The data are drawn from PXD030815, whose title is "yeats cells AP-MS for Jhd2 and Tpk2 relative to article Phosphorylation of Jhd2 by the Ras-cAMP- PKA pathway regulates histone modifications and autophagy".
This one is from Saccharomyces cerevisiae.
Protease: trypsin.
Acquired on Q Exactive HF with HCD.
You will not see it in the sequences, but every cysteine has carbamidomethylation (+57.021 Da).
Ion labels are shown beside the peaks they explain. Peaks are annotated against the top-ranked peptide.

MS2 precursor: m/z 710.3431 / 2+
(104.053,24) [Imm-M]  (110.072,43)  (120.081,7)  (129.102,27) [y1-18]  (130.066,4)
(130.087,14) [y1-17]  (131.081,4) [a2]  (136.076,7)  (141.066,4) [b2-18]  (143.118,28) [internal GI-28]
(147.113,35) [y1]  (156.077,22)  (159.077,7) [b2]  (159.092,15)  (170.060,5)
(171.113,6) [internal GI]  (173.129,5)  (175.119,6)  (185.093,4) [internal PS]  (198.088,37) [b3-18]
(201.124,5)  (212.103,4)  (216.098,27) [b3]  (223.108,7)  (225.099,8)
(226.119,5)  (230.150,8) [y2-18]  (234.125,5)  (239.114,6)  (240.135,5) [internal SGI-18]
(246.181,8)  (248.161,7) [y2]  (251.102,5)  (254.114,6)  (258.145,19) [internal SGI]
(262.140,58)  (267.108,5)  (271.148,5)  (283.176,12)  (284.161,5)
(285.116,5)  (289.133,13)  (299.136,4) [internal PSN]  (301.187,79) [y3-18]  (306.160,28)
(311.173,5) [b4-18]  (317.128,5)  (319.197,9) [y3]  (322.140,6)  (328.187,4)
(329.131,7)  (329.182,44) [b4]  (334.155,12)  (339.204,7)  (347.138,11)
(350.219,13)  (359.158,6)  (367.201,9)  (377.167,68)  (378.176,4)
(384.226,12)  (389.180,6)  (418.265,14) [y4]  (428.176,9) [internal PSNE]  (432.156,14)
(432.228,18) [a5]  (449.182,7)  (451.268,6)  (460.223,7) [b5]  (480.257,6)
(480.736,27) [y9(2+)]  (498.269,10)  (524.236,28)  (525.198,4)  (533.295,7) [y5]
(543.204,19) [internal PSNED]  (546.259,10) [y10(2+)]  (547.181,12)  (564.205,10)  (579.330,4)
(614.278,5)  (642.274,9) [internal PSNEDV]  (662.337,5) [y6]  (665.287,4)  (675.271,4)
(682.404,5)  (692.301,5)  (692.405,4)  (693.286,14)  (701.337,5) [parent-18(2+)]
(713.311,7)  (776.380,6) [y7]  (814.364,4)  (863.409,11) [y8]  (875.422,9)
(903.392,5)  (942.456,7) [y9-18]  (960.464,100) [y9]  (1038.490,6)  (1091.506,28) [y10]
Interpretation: ASGIMPSNEDVATK
Conf.: 99%
Modifications: none
Formula: C58H98N16O23S
Explained intensity: 51%
Bond coverage: 12 of 13
Taxon: Saccharomyces cerevisiae